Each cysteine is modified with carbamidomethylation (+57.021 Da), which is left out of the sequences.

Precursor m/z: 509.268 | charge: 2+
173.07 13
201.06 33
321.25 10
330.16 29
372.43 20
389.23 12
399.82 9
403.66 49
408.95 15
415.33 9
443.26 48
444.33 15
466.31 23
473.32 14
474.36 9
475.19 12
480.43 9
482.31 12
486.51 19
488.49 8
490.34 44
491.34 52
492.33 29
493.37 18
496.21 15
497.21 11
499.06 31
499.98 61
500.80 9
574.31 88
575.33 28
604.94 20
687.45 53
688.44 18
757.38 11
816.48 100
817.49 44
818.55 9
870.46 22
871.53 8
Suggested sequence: AEELGQELK picked at isotope +1
Estimated confidence: 90%
Mods: none; Monoisotopic mass: 1015.5186 Da; Share of listed intensity explained: 60%; Observed mass: 1016.521 Da (M+1 peak); Residues whose order the peaks leave open: G5-Q6
Peaks accounted for: 816.48 is y(7); 574.31 is y(5); 499.98 is p-H2O^2+; 687.45 is y(6); 443.26 is b(4); 817.49 is y(7) isotope; 201.06 is b(2); 330.16 is b(3); 575.33 is y(5) isotope; 870.46 is b(8); 688.44 is y(6) isotope; 408.95 is y(7)^2+; 444.33 is b(4) isotope; 473.32 is y(8)^2+; 173.07 is a(2); 482.31 is b(5)-H2O; 389.23 is y(3); 757.38 is b(7); 871.53 is b(8) isotope

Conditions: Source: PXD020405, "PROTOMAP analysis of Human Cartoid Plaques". This sample is of Homo sapiens origin. Sample details: material: carotid atherosclerotic plaque tissue; clinical group: carotid atherosclerosis; method: SDS-PAGE in-gel tryptic digest, label-free LC-MS/MS; fraction: gel band 2. Peptides were generated by digestion with trypsin. Peptides were fragmented with CID. The fragment scans are low resolution (about ±0.5 m/z).